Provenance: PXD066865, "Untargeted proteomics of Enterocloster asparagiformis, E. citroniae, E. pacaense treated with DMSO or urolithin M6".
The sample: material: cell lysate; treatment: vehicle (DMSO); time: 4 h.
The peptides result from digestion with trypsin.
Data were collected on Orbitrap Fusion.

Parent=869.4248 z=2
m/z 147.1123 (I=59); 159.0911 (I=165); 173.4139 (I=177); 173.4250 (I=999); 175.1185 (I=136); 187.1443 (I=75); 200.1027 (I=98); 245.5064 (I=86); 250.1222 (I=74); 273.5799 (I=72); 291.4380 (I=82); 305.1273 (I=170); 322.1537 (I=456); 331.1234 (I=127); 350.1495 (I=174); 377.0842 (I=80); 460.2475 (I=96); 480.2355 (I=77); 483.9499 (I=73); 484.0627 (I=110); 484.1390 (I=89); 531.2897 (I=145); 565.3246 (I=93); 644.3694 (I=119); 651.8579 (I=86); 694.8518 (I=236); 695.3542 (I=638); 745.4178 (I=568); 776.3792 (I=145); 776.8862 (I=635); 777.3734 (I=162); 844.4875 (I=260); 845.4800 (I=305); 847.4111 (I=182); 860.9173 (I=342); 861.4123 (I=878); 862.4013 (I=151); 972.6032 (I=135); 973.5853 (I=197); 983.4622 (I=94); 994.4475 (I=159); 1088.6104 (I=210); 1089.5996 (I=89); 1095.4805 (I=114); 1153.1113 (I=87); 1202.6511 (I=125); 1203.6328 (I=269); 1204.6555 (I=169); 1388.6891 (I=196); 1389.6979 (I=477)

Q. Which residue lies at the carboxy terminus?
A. Arginine, symbol R.

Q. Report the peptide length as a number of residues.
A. It contains 14 residues.

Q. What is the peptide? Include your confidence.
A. WYGEDDKVTLENIR
Certainty: firm, 99%

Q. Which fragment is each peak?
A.
y6	745.4178
a2	322.1537
p-NH3++	860.9173
y7	844.4875
y12++	694.8518
y12	1388.6891
b2	350.1495
imm W	159.0911
y13++	776.3792
y4	531.2897
y1	175.1185
y5	644.3694

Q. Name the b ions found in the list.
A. b2.